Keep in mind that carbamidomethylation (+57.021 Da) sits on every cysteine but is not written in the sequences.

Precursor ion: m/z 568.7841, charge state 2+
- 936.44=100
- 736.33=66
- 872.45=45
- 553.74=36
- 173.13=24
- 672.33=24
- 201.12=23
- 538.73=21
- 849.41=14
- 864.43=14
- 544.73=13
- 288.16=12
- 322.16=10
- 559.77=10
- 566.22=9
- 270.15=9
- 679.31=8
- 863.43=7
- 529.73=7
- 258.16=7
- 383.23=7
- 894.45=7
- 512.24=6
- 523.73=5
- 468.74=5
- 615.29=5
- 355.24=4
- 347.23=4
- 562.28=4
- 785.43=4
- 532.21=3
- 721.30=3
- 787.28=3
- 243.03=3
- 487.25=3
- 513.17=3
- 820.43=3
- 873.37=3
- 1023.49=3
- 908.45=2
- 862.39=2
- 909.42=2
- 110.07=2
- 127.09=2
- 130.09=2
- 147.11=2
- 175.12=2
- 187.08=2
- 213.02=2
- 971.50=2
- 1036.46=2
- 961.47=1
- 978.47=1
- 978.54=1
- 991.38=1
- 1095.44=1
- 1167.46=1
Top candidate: TVSIGIEDM[+15.9949]R (very high, 99%)
Monoisotopic mass: 1135.5543 Da | Precursor mass error: -0.6 ppm | Share of listed intensity explained: 64% | Cleavages seen: 7 of 9 | Observed mass: 1135.554 Da
Marked peaks:
- 936.44=100 y8
- 736.33=66 y6
- 872.45=45 y8-64
- 553.74=36 ?
- 173.13=24 a2
- 672.33=24 y6-64
- 201.12=23 b2
- 538.73=21 ?
- 849.41=14 y7
- 864.43=14 ?
- 544.73=13 ?
- 288.16=12 b3
- 322.16=10 y2
- 559.77=10 ?
- 566.22=9 y4
- 270.15=9 b3-18
- 679.31=8 y5
- 863.43=7 ?
- 529.73=7 ?
- 258.16=7 y2-64
- 383.23=7 b4-18
- 894.45=7 ?
- 512.24=6 ?
- 523.73=5 ?
- 468.74=5 ?
- 615.29=5 ?
- 355.24=4 ?
- 347.23=4 ?
- 562.28=4 ?
- 785.43=4 ?
- 532.21=3 ?
- 721.30=3 ?
- 787.28=3 ?
- 243.03=3 ?
- 487.25=3 ?
- 513.17=3 ?
- 820.43=3 ?
- 873.37=3 ?
- 1023.49=3 ?
- 908.45=2 ?
- 862.39=2 ?
- 909.42=2 ?
- 110.07=2 ?
- 127.09=2 ?
- 130.09=2 ?
- 147.11=2 ?
- 175.12=2 y1
- 187.08=2 ?
- 213.02=2 ?
- 971.50=2 ?
- 1036.46=2 ?
- 961.47=1 ?
- 978.47=1 ?
- 978.54=1 ?
- 991.38=1 ?
- 1095.44=1 ?
- 1167.46=1 ?

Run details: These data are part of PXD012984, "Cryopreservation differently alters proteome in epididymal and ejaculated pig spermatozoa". Organism(s): Sus scrofa domesticus. Sperm pellets extracted in urea/thiourea/CHAPS buffer, cleaned by 1D SDS-PAGE, in-gel trypsin digestion; nanoLC C18 180 min gradient on TripleTOF 5600, data-dependent acquisition for the spectral library and SWATH for quantification. Experimental condition: material: spermatozoa. The digestion used trypsin. Acquisition instrument: TripleTOF 5600.